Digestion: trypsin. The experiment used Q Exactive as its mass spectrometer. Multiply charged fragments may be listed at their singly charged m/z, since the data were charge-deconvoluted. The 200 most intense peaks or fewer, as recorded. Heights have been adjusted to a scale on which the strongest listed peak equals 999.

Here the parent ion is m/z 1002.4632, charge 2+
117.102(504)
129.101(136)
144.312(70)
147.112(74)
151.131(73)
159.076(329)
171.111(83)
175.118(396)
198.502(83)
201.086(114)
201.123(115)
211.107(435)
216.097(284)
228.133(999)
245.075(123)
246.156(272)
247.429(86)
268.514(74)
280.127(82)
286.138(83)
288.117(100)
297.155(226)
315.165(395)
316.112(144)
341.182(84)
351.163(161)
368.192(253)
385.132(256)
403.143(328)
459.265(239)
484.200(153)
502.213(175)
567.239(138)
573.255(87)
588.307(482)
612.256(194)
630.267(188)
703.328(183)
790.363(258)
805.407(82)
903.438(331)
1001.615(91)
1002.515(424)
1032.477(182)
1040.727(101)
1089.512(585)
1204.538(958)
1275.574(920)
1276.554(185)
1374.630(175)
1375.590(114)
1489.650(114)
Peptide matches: {"VQSAEDVAN[+0.9840]GELSDENVAR": "99%"}
Molecular formula: C80H130N24O36 | Calculated monoisotopic mass: 2002.9080 Da | Precursor mass error: +1.9 ppm | Matched intensity: 75% | Backbone bonds with an ion: 15 of 18 | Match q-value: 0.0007 | Precursor neutral mass: 2002.912 Da
Peaks accounted for: 159.076 -> int SA | 171.111 -> int VA | 175.118 -> y1+ | 201.086 -> int AE | 201.123 -> int LS | 211.107 -> b2-NH3+ | 216.097 -> int QS | 228.133 -> b2+ | 245.075 -> int ED | 246.156 -> y2+ | 286.138 -> int DVA | 288.117 -> int SAE | 297.155 -> b3-H2O+ | 315.165 -> b3+ | 316.112 -> int AED | 368.192 -> b4-H2O+ | 403.143 -> int SAED | 459.265 -> y4+ | 588.307 -> y5+ | 612.256 -> b6-H2O+ | 630.267 -> b6+ | 703.328 -> y6+ | 790.363 -> y7+ | 903.438 -> y8+ | 1032.477 -> y9+ | 1089.512 -> y10+ | 1204.538 -> y11+ | 1275.574 -> y12+ | 1374.630 -> y13+ | 1489.650 -> y14+